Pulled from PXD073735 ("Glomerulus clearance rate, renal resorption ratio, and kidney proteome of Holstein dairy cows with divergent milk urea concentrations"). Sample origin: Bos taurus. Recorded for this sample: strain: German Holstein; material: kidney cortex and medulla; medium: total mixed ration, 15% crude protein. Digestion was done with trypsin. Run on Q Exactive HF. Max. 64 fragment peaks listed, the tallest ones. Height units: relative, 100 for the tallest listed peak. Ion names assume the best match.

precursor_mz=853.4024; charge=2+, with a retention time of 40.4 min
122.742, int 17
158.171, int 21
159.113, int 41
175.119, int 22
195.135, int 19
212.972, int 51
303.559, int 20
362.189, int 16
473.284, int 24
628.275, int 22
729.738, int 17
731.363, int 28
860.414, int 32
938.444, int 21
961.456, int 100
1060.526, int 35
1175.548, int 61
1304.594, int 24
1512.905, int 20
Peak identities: {"961.456": "y9", "1175.548": "y11", "159.113": "a2", "1060.526": "y10", "860.414": "y8", "731.363": "y7", "1304.594": "y12", "473.284": "y5", "175.119": "y1"}
Top hit: SVTNEDVTQ(deam)EELGGAR 0.99
Modified residues: deamidation on Q9
Chemical formula: C68H112N20O31
Theoretical neutral mass: 1704.7802 Da
Mass error: +5.9 ppm
Backbone bonds with an ion: 8 of 15
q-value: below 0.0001
Protein: Propionyl-CoA carboxylase beta chain, mitochondrial (PCCB, Q2TBR0)
Position in protein: 233-248
Residues the ladder does not order: S1-N4, L12-A15